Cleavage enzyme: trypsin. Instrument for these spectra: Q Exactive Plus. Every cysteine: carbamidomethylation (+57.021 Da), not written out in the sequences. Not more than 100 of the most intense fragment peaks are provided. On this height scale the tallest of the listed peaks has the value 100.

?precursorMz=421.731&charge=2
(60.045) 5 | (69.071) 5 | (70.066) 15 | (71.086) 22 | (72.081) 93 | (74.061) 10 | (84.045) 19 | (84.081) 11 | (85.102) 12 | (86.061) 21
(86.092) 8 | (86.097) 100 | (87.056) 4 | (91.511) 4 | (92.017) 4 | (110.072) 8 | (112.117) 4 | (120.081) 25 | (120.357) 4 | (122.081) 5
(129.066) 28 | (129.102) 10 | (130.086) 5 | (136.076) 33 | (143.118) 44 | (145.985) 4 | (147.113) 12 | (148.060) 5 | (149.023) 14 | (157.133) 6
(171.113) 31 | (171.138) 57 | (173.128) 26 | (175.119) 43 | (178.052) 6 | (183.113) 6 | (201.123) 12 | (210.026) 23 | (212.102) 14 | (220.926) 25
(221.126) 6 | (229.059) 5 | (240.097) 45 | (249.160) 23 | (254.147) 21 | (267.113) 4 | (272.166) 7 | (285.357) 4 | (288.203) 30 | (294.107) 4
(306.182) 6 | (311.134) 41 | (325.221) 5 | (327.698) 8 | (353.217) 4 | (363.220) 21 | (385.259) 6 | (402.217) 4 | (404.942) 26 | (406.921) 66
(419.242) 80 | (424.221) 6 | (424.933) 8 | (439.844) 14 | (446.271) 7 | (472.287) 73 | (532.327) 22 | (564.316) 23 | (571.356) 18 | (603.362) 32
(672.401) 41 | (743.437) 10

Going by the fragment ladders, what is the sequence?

The precursor sits at m/z 421.731 with charge 2+, so the neutral mass is 841.447 Da.

The y series is read from the C-terminus and starts from water plus a proton (19.018):
y1 175.119: +156.101 = R
y2 288.203: +113.084 = L/I
y3 419.242: +131.039 = M
y4 532.327: +113.085 = L/I
y5 603.362: +71.035 = A
From the final y ion to the whole peptide (MH+): 239.09 = residues not identified by this step

b series read N-terminus first; origin at a proton (1.007):
b? 240.097: +239.090 = residues not identified by this step
b? 311.134: +71.037 = A
b? 424.221: +113.087 = L/I
Subtract the last b ion from the whole peptide (MH+, less water): 400.22 = residues not identified by this step

From these steps alone: <239.090>ALMLR. I and L are not distinguished.

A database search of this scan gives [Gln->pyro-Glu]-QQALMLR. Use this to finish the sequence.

- [Gln->pyro-Glu]-QQ: calculated 239.091, observed 239.090
Calculated mass 841.448 Da; observed 841.447 Da.

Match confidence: high
Interpreted peaks: y1 (175.12) | y2 (288.20) | y3 (419.24) | y4 (532.33) | y5 (603.36) | b2 (240.10) | b3 (311.13) | b4 (424.22) | y3-NH3 (402.22) | b3-NH3 (294.11) | a1 (84.05) | a2 (212.10) | Imm-L/I (86.10)